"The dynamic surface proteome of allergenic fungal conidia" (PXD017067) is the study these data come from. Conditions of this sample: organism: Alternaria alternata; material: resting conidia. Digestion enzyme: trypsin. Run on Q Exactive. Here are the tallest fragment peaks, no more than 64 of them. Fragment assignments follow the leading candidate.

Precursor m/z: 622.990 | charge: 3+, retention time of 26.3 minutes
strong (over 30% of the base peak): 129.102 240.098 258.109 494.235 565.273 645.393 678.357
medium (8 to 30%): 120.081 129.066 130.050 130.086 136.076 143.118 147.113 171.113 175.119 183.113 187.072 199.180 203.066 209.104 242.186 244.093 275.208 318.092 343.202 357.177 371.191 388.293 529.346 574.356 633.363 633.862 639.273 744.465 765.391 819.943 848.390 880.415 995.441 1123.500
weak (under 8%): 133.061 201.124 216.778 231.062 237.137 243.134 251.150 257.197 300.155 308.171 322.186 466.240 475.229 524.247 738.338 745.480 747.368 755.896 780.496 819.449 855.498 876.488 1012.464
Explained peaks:
147.113 y1
275.208 y2
388.293 y3
574.356 y5
645.393 y6
744.465 y7
755.896 y14++
130.050 b1
258.109 b2
357.177 b3
494.235 b4
565.273 b5
678.357 b6
765.391 b7
880.415 b8
995.441 b9
1123.500 b10
129.102 y1-H2O
130.086 y1-NH3
257.197 y2-H2O
855.498 y8-NH3
240.098 b2-H2O
466.240 a4
129.066 int(AG)
143.118 int(VA-CO)
171.113 int(VA)
183.113 int(LS-H2O)
187.072 int(GE)
201.124 int(LS)
203.066 int(SD)
209.104 int(HA)
231.062 int(DD)
237.137 int(VH)
242.186 int(LK)
243.134 int(EL)
244.093 int(DQ)
300.155 int(GEL)
308.171 int(VHA)
318.092 int(SDD)
322.186 int(HAL)
371.191 int(AGEL)
Sequence: [+42.0106]-SQVHALSDDQVAGELKK
Estimated probability: 99%
Modifications: acetylation on the N-terminus
Calculated monoisotopic mass: 1865.9483 Da
Explained intensity: 75%
Cleavages seen: 15 of 16
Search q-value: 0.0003
Protein match: Vacuolar ATP synthase subunit E (AA0117_g8724, A0A177E0G0)
Precursor neutral mass: 1865.948 Da